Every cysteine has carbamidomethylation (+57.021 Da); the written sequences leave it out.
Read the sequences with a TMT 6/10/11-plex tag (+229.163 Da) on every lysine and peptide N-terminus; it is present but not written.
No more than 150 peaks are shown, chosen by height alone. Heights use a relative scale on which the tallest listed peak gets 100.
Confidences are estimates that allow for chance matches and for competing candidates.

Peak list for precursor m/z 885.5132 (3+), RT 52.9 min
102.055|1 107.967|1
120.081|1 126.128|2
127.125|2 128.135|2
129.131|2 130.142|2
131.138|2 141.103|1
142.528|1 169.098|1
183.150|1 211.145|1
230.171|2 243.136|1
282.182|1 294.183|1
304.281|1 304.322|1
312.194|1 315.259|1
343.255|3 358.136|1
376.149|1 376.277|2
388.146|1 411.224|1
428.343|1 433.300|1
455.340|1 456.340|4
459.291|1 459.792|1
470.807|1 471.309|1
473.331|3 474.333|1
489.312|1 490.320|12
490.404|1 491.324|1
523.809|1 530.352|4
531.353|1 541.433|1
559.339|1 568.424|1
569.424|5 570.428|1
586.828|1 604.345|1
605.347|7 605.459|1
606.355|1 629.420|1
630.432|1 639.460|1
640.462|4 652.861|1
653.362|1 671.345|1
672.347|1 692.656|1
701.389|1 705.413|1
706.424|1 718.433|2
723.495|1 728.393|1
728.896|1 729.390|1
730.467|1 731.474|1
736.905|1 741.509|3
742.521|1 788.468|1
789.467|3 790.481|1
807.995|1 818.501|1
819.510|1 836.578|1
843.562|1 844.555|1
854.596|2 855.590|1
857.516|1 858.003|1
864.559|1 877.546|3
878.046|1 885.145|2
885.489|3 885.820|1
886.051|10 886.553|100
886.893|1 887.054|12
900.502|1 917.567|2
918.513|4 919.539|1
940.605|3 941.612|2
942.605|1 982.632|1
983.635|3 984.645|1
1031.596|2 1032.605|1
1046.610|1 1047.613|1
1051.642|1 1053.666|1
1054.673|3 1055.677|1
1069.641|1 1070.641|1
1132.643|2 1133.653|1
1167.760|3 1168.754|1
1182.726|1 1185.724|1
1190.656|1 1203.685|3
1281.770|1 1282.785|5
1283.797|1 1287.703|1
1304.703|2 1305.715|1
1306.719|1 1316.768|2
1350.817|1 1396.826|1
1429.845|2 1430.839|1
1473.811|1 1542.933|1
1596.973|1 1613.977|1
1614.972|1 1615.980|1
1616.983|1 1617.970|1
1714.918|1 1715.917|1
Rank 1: LFSQLVESGNPALEPLTVGPK
Estimated probability: 0.99
PTMs: only the fixed ones | Chemical formula: C116[13C]8H202N26[15N]2O35 | Calculated monoisotopic mass: 2653.5096 Da | Error: +3.1 ppm | Intensity explained: 23% | Bond coverage: 17 of 20 | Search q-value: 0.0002 | Order not shown by the fragments: S3-Q4, S8-G9, P11-A12
Marked peaks:
102.06: imm. E
120.08: imm. F
126.13: tag reporter
127.13: tag reporter
128.14: tag reporter
129.13: tag reporter
130.14: tag reporter
131.14: tag reporter
230.17: cleaved tag
282.18: int(PAL)
294.18: int(PLT-H2O)
312.19: int(PLT)
315.26: a1
343.26: b1
376.28: y1
388.15: int(ESGN)
411.22: int(PALE)
470.81: y7²⁺
471.31: y7²⁺ 13C
473.33: y2
474.33: y2 13C
490.32: b2
491.32: b2 13C
530.35: y3
531.35: y3 13C
559.34: b3-H2O
629.42: y4
705.41: b4
730.47: y5
731.47: y5 13C
818.50: b5
819.51: b5 13C
843.56: y6
917.57: b6
940.61: y7
941.61: y7 13C
1046.61: b7
1047.61: b7 13C
1051.64: y8-H2O
1069.64: y8
1070.64: y8 13C
1182.73: y9
1190.66: b9
1304.70: b10
1305.72: b10 13C
1306.72: b10 13C2
1350.82: y11
1714.92: b14
1715.92: b14 13C

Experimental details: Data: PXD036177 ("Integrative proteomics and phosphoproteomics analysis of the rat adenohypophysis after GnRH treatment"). The biological material was derived from Rattus norvegicus. Recorded for this sample: material: adenohypophysis; multiplexed conditions: negative control and GnRH (gonadorelin) treated. Digested with trypsin. The measurements used Q Exactive HF as the mass spectrometer and HCD for fragmentation.